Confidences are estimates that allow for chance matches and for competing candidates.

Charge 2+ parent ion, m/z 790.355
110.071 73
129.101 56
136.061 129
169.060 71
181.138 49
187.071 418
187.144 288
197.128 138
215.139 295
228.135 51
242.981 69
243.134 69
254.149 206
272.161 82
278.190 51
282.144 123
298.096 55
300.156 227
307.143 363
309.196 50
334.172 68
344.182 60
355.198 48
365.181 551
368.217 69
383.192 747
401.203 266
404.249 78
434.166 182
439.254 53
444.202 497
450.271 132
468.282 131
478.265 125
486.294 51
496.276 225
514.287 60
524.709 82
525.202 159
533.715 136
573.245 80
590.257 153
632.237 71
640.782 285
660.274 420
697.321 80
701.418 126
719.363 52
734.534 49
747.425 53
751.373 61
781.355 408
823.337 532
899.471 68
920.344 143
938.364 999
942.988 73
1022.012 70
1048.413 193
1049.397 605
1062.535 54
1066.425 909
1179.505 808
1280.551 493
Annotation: 110.071 = imm(H) | 129.101 = y(1)-H2O | 169.060 = b(2)-H2O | 187.071 = b(2) | 187.144 = LT-CO internal | 197.128 = LT-H2O internal | 215.139 = LT internal | 272.161 = a(3) | 282.144 = b(3)-H2O | 298.096 = HC(+57.02) internal | 300.156 = b(3) | 307.143 = y(2) | 383.192 = b(4)-H2O | 401.203 = b(4) | 444.202 = y(3) | 486.294 = a(5) | 496.276 = b(5)-H2O | 514.287 = b(5) | 524.709 = y(8)-H2O^2 | 525.202 = y(8)-NH3^2 | 533.715 = y(8)^2 | 573.245 = y(4) | 590.257 = y(9)^2 | 640.782 = y(10)^2 | 660.274 = y(5) | 697.321 = y(11)^2 | 781.355 = prec-H2O^2 | 823.337 = y(6) | 938.364 = y(7) | 1048.413 = y(8)-H2O | 1049.397 = y(8)-NH3 | 1066.425 = y(8) | 1179.505 = y(9) | 1280.551 = y(10)
Proposed sequence: EGLTLQDYSEHC(+57.02)K, probability 99%
Theoretical neutral mass: 1578.6984 Da | Stretches of unproven order: E1-G2, C12-K13

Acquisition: This one is from Homo sapiens. Fragmentation type: HCD.